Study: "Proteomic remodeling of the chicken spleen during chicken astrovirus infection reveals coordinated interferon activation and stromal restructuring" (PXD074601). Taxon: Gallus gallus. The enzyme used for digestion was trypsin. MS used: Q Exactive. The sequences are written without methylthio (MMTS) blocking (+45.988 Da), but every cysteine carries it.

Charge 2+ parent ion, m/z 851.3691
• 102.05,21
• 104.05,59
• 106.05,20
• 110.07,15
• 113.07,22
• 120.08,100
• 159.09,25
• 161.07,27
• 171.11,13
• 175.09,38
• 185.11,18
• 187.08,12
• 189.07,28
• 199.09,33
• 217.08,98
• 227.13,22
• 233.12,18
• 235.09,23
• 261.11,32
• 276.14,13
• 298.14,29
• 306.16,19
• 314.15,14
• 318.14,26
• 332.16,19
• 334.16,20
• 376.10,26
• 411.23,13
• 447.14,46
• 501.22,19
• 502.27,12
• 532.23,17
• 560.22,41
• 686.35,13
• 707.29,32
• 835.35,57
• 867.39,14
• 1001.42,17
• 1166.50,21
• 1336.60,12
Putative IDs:
1. CPEALFQPSFLGMES 50%
2. CPEAIFQPSFLGMES 50%
Peak identities (top candidate):
imm(F): 120.08
y_2-H2O: 217.08
imm(M): 104.05
b_7: 835.35
b_4: 447.14
b_5: 560.22
b_6: 707.29
PEA internal: 298.14
GM internal: 189.07
GM-CO internal: 161.07
b_3: 376.10
y_2: 235.09
b_10: 1166.50
imm(E): 102.05
y_1: 106.05
a_5: 532.23
b_9-H2O: 1001.42
y_8: 867.39
PEAL internal: 411.23
PEALFQ internal: 686.35
b_12: 1336.60
PSFLG internal: 502.27